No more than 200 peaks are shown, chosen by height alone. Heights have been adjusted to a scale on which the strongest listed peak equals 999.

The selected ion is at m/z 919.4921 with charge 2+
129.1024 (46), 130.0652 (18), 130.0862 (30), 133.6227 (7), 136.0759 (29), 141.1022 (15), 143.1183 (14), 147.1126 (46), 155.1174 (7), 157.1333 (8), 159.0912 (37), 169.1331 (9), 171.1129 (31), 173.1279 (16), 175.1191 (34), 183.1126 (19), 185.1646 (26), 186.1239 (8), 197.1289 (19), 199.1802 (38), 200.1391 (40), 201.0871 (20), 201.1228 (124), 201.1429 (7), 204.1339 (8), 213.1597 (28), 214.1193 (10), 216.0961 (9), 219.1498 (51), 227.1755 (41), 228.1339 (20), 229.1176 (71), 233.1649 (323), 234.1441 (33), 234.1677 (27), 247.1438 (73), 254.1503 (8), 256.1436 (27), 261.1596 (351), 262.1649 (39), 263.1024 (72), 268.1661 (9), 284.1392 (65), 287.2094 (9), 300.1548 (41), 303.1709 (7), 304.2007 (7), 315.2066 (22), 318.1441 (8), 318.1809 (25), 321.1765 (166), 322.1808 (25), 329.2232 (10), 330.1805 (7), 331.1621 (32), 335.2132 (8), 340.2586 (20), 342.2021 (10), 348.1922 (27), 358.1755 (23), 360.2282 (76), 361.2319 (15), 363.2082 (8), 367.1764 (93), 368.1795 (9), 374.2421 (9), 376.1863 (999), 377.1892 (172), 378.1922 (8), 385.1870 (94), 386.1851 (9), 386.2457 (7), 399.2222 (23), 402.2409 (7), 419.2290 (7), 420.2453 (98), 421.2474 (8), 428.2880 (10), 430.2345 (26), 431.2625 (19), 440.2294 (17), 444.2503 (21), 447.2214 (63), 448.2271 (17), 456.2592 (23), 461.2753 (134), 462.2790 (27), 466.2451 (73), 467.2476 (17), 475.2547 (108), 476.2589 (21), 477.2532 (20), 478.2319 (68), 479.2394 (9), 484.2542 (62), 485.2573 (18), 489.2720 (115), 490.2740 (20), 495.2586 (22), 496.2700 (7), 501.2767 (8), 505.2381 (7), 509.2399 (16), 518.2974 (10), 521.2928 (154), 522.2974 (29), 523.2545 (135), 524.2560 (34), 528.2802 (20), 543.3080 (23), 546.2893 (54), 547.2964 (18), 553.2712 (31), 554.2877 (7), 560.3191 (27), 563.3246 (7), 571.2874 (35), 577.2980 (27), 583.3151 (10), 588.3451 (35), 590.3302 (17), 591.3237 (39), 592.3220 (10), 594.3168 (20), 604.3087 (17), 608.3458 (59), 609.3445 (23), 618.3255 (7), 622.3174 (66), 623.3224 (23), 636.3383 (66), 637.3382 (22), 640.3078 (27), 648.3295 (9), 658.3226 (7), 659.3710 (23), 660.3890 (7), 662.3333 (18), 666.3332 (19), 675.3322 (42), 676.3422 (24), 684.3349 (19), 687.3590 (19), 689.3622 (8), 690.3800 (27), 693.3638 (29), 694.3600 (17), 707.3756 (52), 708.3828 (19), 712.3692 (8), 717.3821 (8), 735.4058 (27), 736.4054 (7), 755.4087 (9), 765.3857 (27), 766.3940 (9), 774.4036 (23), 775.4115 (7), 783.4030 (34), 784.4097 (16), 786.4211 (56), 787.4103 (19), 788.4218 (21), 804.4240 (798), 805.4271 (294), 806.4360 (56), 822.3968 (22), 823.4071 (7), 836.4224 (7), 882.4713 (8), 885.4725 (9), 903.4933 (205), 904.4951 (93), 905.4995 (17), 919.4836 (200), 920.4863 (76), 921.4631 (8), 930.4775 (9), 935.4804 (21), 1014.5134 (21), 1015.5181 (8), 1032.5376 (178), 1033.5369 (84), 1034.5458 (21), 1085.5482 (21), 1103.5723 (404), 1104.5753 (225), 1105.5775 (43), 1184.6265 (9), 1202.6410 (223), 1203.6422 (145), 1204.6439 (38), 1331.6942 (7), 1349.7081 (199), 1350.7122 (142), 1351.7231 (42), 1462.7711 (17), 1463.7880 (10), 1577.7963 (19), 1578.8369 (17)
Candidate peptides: {"LFDIFVAEVPWTVSSK": "confident, 99%"}
Mods: none | Elemental formula: C89H132N18O24 | Mass error: +1.9 ppm | Intensity explained: 80% | Bonds covered: 14 of 15 | Precursor neutral mass: 1836.970 Da | Residues whose order the peaks leave open: L1-F2
Ions assigned: 147.1126 y1, 234.1441 y2, 321.1765 y3, 420.2453 y4, 521.2928 y5, 707.3756 y6, 804.4240 y7, 903.4933 y8, 1032.5376 y9, 1103.5723 y10, 1202.6410 y11, 1349.7081 y12, 261.1596 b2, 376.1863 b3, 489.2720 b4, 636.3383 b5, 735.4058 b6, 935.4804 b8, 129.1024 y1-H2O, 130.0862 y1-NH3, 689.3622 y6-H2O, 786.4211 y7-H2O, 1184.6265 y11-H2O, 1331.6942 y12-H2O, 358.1755 b3-H2O, 618.3255 b5-H2O, 233.1649 a2, 348.1922 a3, 461.2753 a4, 608.3458 a5, 919.4836 p(2+), 143.1183 int. VA-CO, 169.1331 int. VP-CO, 171.1129 int. VA, 173.1279 int. TV-CO, 183.1126 int. TV-H2O, 197.1289 int. VP, 201.0871 int. AE, 201.1228 int. TV, 219.1498 int. FV-CO, 229.1176 int. DI, 247.1438 int. FV, 256.1436 int. PW-CO, 263.1024 int. FD, 284.1392 int. PW, 300.1548 int. VAE, 318.1809 int. FVA, 360.2282 int. IFV, 367.1764 int. PWT-H2O, 385.1870 int. PWT, 399.2222 int. VAEV, 431.2625 int. IFVA, 447.2214 int. FVAE, 475.2547 int. DIFV, 484.2542 int. VPWT, 523.2545 int. FDIF, 571.2874 int. PWTVS, 658.3226 int. PWTVSS, 159.0912 imm. W, 234.1677 a2+i, 262.1649 b2+i, 322.1808 y3+i, 361.2319 int. IFV+i, 368.1795 int. PWT-H2O+i, 377.1892 b3+i, 378.1922 b3+2i, 421.2474 y4+i, 448.2271 int. FVAE+i, 462.2790 a4+i, 476.2589 int. DIFV+i, 485.2573 int. VPWT+i, 490.2740 b4+i, 522.2974 y5+i, 524.2560 int. FDIF+i, 609.3445 a5+i, 637.3382 b5+i, 708.3828 y6+i, 736.4054 b6+i, 805.4271 y7+i, 806.4360 y7+2i, 904.4951 y8+i, 905.4995 y8+2i, 1033.5369 y9+i, 1034.5458 y9+2i, 1104.5753 y10+i, 1105.5775 y10+2i, 1203.6422 y11+i, 1204.6439 y11+2i, 1350.7122 y12+i, 1351.7231 y12+2i

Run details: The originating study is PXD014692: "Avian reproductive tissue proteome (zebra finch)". Source species: Taeniopygia guttata. The study characterises the germline-restricted chromosome (GRC) of the zebra finch and tests whether GRC-linked gene paralogs are translated. Testes from seven males and ovaries from two females were analysed by gel-fractionated shotgun proteomics, searching for peptides specific to GRC-linked versus autosomal paralogs. The protein sample was treated with trypsin for digestion. Fragment spectra were generated by HCD and measured on Q Exactive.